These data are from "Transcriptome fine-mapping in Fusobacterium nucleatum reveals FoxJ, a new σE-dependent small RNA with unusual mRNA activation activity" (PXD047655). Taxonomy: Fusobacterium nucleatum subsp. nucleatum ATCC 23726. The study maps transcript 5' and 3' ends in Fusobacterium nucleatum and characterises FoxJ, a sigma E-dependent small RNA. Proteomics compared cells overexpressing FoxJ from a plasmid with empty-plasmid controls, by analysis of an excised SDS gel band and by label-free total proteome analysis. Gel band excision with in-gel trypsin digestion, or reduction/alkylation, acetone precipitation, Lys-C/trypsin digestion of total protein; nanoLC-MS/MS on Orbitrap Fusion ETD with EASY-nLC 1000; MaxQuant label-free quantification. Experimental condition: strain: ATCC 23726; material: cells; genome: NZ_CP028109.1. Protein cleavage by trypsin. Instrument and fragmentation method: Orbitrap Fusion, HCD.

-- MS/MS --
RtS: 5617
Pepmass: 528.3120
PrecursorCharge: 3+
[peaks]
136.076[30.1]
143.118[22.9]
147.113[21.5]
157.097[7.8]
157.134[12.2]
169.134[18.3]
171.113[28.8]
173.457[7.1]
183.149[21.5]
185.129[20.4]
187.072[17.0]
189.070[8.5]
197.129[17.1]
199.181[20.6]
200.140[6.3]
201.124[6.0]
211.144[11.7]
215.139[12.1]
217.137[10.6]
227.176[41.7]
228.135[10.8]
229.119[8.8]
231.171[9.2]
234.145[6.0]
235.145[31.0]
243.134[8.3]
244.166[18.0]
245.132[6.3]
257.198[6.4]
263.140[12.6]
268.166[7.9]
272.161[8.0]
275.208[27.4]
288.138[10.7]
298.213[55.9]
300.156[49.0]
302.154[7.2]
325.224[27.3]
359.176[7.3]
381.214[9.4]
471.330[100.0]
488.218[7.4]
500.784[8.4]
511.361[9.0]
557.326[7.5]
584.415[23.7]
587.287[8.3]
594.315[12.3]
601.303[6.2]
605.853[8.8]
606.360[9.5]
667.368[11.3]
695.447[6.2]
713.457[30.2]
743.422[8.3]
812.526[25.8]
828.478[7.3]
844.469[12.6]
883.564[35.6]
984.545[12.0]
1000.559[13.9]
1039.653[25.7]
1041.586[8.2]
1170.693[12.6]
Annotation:
| m/z | ion |
|---|---|
| 147.113 | y1 +K |
| 275.208 | y2 +K |
| 471.330 | y4 +PV |
| 584.415 | y5 +I |
| 713.457 | y6 +E |
| 812.526 | y7 +V |
| 883.564 | y8 +A |
| 1039.653 | y10 +GV |
| 1170.693 | y11 +M |
| 171.113 | b2 +IG |
| 300.156 | b3 +E |
| 601.303 | b6 +IMG |
| 257.198 | y2-H2O |
| 695.447 | y6-H2O |
| 143.118 | a2 |
| 272.161 | a3 |
| 228.135 | internal-GVA |
| 288.138 | internal-MGV |
| 302.154 | internal-IMG |
| 325.224 | internal-PVK |
| 359.176 | internal-MGVA |
Best match: IGEIMGVAVEIPVKK
Chance of being right: 0.99
Modifications: none; Chemical formula: C72H127N17O20S; Calculated mass: 1581.9164 Da; Intensity explained: 46%; Cleavages seen: 12 of 14; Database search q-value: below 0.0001; Protein match: Ion-translocating oxidoreductase complex subunit B (rnfB, D5RF75); Location: 85-99; Species: Fusobacterium nucleatum; Neutral mass: 1581.914 Da; Order not shown by the fragments: I1-G2, P12-V13